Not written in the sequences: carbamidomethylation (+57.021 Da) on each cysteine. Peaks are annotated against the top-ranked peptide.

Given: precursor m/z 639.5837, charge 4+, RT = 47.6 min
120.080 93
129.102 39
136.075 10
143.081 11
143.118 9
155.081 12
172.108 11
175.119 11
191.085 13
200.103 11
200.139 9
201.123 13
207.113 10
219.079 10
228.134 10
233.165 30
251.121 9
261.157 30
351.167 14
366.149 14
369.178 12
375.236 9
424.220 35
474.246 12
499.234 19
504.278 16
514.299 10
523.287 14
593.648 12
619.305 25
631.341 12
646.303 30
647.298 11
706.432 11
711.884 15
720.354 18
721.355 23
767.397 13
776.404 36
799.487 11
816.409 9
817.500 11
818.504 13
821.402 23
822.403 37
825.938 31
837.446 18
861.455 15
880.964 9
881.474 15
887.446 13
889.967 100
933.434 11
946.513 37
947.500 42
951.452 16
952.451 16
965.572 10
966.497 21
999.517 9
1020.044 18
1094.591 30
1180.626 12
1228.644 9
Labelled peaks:
ion	m/z
y3	261.157
y4	424.220
y5	523.287
y9	837.446
y10	966.497
y11	1094.591
y14++	711.884
y15++	776.404
y16++	825.938
y17++	861.455
y18++	889.967
y18+++	593.648
y19++	946.513
y19+++	631.341
y20++	1020.044
b2	200.103
y1-H2O	129.102
y15-H2O++	767.397
y18-H2O++	880.964
b4-NH3	369.178
b5-H2O	499.234
b6-H2O	646.303
b8-H2O	816.409
b9-H2O	887.446
a2	172.108
internal SM-CO	191.085
internal AK	200.139
internal TV	201.123
internal SM	219.079
internal GAV	228.134
internal SMF	366.149
F immonium	120.080
Y immonium	136.075
Top candidate: QAVSMFLGAVEEAKKEGGTVVYGGK
Reliability: very high, 99%
Molecular formula: C113H183N29O36S
Calculated monoisotopic mass: 2554.3101 Da
Error: -1.7 ppm
Bond coverage: 14 of 24
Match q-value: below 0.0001
Protein's organism: Homo sapiens
Further peaks fit a co-eluting peptide: KLFIGGLSFETTDESLR (3+, m/z 638.34): y1 175.119, y3 375.236, y4 504.278, y5 619.305, y6 720.354, y7 821.402

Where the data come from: Sample organism: Homo sapiens. Conditions of this sample: strain: HEK293T; material: cells; genotype: control vector; treatment: control (empty vector); extract: anti-Flag immunoprecipitation. Protease used: trypsin. The peptide ions were fragmented by HCD; the mass spectrometer was Orbitrap Fusion Lumos.